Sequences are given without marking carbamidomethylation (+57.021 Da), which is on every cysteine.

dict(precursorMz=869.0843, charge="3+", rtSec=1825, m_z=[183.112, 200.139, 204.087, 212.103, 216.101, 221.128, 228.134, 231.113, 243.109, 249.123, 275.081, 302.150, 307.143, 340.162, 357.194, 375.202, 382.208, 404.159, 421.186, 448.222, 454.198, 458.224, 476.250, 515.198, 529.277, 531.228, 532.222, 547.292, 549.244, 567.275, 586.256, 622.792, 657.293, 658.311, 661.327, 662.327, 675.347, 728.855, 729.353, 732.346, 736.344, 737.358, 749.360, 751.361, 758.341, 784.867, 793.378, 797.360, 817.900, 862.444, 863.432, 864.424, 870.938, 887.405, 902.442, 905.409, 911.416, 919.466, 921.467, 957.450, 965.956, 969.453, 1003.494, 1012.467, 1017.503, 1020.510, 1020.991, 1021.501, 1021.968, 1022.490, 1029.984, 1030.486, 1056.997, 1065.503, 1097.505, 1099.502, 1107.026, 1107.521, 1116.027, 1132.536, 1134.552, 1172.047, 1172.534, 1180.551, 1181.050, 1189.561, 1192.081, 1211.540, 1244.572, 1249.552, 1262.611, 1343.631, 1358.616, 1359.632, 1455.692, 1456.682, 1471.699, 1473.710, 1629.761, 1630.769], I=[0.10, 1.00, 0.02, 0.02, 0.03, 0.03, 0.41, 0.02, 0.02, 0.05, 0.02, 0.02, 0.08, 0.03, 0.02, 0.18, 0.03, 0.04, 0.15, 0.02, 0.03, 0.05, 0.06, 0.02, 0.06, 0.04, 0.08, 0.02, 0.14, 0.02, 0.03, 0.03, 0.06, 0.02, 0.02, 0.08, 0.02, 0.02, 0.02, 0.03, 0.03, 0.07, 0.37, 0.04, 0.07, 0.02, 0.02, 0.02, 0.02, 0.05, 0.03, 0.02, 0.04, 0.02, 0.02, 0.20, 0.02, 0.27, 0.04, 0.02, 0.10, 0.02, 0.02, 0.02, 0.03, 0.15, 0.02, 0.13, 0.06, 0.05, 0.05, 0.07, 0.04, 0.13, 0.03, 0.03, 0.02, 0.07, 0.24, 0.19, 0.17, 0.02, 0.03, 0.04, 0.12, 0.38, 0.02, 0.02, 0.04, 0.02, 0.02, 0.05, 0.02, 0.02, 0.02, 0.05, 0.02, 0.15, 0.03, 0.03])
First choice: NIFTAQGREDPNQNTGISIQNCK (prob. 99%)
PTMs: only the fixed ones
Molecular formula: C107H173N35O39S
Monoisotopic mass: 2604.2351 Da
Error: -1.5 ppm
Share of listed intensity explained: 77%
Bond coverage: 17 of 22
Observed mass: 2604.231 Da
Identified fragments: [(200.139, "a2"), (212.103, "int PN"), (221.128, "int FT-CO"), (228.134, "b2"), (231.113, "int FT-H2O"), (243.109, "int NQ"), (249.123, "int FT"), (275.081, "int NC"), (307.143, "y2"), (340.162, "int PNQ"), (357.194, "b3-H2O"), (375.202, "b3"), (404.159, "y3-NH3"), (421.186, "y3"), (448.222, "int FTAQ"), (476.250, "b4"), (529.277, "b5-H2O"), (532.222, "y4-NH3"), (547.292, "b5"), (549.244, "y4"), (662.327, "y5"), (675.347, "b6"), (736.344, "b13++"), (737.358, "y13++"), (749.360, "y6"), (793.378, "b14++"), (862.444, "y7"), (902.442, "y8-NH3"), (919.466, "y8"), (957.450, "y17-NH3++"), (965.956, "y17++"), (1003.494, "y9-NH3"), (1017.503, "b9"), (1020.510, "y9"), (1029.984, "y18++"), (1030.486, "y18++ iso1"), (1056.997, "y19-NH3++"), (1065.503, "y19++"), (1107.026, "y20-H2O++"), (1107.521, "y20-NH3++"), (1116.027, "y20++"), (1132.536, "b10"), (1134.552, "y10"), (1180.551, "y21-H2O++"), (1181.050, "y21-NH3++"), (1189.561, "y21++"), (1262.611, "y11"), (1343.631, "b12"), (1359.632, "y12-NH3"), (1455.692, "y13-H2O"), (1456.682, "y13-NH3"), (1471.699, "b13"), (1473.710, "y13")]

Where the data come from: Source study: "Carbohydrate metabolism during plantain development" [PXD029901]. The material is from Musa AAB Group. Digestion of the proteins employed trypsin. For these measurements the instrument was Q Exactive.